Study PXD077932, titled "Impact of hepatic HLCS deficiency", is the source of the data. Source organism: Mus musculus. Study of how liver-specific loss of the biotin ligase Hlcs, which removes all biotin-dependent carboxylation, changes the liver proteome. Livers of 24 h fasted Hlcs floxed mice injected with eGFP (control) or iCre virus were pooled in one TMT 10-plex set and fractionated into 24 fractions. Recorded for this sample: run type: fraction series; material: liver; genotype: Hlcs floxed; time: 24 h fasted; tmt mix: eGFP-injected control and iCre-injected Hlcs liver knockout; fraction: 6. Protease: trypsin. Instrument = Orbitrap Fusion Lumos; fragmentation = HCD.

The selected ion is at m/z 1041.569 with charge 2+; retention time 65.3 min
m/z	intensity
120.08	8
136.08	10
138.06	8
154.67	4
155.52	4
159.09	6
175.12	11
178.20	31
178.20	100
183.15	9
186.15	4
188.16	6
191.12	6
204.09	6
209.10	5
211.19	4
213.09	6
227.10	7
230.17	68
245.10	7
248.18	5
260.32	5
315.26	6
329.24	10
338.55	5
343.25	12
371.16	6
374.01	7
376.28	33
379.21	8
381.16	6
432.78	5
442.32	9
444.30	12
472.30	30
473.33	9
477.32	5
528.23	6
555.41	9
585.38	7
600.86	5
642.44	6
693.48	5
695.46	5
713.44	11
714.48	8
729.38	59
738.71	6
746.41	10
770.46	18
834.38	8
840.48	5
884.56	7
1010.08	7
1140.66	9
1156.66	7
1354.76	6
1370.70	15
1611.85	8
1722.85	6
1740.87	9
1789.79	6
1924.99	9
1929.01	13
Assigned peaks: 120.08 = imm. F; 175.12 = y1; 230.17 = intact tag; 315.26 = a1; 343.25 = b1; 379.21 = y3; 444.30 = a2; 472.30 = b2; 585.38 = b3; 713.44 = b4; 729.38 = y7; 770.46 = b5; 1722.85 = y17-NH3
Interpretation: [+229.1629]-LELQGIQGAVDHAAAFGR [good]
Modifications: a TMT 6/10/11-plex tag on the N-terminus; Share of listed intensity explained: 34%; Bonds covered: 8 of 17; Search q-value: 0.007; Species: Mus musculus